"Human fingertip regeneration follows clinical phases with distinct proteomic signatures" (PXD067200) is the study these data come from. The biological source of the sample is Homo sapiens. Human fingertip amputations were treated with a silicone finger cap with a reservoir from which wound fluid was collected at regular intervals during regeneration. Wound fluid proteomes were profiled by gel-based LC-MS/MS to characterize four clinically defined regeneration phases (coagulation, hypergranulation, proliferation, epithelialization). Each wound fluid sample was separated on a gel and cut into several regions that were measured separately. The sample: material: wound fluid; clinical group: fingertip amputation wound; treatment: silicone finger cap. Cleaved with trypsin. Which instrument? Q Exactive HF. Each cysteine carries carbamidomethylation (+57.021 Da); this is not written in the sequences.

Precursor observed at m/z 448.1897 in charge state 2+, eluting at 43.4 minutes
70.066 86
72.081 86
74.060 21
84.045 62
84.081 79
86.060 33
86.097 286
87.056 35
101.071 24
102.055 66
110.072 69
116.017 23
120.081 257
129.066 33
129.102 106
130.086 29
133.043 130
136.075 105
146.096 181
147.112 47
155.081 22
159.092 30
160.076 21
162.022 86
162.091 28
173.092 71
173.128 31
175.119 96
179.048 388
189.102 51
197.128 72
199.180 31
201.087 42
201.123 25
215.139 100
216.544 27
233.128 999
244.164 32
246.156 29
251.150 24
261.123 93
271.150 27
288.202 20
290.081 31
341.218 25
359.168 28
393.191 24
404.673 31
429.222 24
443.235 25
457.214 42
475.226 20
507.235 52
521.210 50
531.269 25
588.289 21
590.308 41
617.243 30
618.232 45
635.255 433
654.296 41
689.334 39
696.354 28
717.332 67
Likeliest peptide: [Delta:H(2)C(2)]-SFNRGEC, weak
Observed mass: 894.365 Da
Fragment assignments:
84.05: Imm-E-H2O
86.06: a1
87.06: Imm-N
102.06: Imm-E
120.08: Imm-F
133.04: Imm-C(cam)
179.05: y1
233.13: a2
261.12: b2
271.15: int NR
290.08: y2-H2O
359.17: b6 2+
457.21: int NRGE
521.21: y4
531.27: b4
588.29: b5
617.24: y5-H2O
618.23: y5-NH3
635.26: y5
689.33: a6
717.33: b6